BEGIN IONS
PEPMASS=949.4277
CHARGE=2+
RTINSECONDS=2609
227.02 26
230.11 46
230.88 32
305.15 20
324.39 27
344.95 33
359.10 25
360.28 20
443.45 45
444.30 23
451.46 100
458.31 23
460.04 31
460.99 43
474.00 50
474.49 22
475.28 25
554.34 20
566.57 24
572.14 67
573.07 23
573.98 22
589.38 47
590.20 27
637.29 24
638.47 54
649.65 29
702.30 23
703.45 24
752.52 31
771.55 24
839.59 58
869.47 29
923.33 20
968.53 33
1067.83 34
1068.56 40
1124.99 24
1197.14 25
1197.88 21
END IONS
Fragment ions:
y1 451.46
b5-NH3 572.14
y5 839.59
b4 474.00
b5 589.38
y7 1067.83
y6 968.53
y4 752.52
b2-H2O 227.02
b3 359.10
y2 566.57
y3 637.29
b5-NH3 isotope 573.07
b6 702.30
Top candidate: [+42.0106]-SDNDDIEVESDADK[+304.2071] (99%)
Chemical formula: C70[13C]7H121N17[15N]2O36
Mass error: +0.6 ppm
Explained intensity: 43%
Bond coverage: 11 of 13
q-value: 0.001
Neutral mass: 1896.841 Da

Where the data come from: Taxon: Mus musculus. Cryopulverized cerebellum lysed by sonication, DTT/CAA, SP3 cleanup and on-bead Trypsin/LysC digestion; TMTpro labeling and high pH reverse phase fractionation; EASY-nLC 1200, 50 cm EASY-Spray column, Orbitrap Eclipse with MS2, SPS-MS3 or RTS-MS3 acquisition. Proteins were proteolysed with trypsin. Fragmentation: HCD; instrument: Orbitrap Eclipse. Low-resolution MS/MS; allow 0.5 m/z on fragment masses.